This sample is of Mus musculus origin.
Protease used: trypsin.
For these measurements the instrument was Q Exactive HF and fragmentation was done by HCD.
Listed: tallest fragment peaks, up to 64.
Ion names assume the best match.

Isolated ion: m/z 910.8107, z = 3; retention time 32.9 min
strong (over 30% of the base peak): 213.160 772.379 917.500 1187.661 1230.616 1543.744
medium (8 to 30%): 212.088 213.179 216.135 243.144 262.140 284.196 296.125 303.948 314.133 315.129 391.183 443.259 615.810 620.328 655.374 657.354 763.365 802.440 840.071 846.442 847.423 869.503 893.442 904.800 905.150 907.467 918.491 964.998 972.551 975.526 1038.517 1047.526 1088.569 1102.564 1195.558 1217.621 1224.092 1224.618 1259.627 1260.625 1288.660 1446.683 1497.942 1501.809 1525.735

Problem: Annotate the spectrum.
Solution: 213.16 (b2), 216.14 (int. SK), 243.14 (int. NK), 262.14 (y2), 284.20 (b3), 296.13 (int. PSE-H2O), 314.13 (int. PSE), 315.13 (int. AEN), 391.18 (y3), 615.81 (y11(2+)), 620.33 (y5), 655.37 (b6), 763.37 (y14-H2O(2+)), 772.38 (y14(2+)), 802.44 (b7), 904.80 (precursor-H2O(3+)), 905.15 (precursor-NH3(3+)), 907.47 (b17(2+)), 917.50 (y8), 965.00 (y18(2+)), 972.55 (b9), 1038.52 (y19(2+)), 1047.53 (b20-NH3(2+)), 1102.56 (y20(2+)), 1187.66 (b11), 1230.62 (y11), 1259.63 (y23(2+)), 1446.68 (y13), 1525.74 (y14-H2O), 1543.74 (y14)

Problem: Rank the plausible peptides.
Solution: VIAENKFGLSKPSEPSEPTVTKEDK
Conf.: confident

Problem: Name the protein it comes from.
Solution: Titin (Ttn, A2ASS6), residues 32983 to 33007.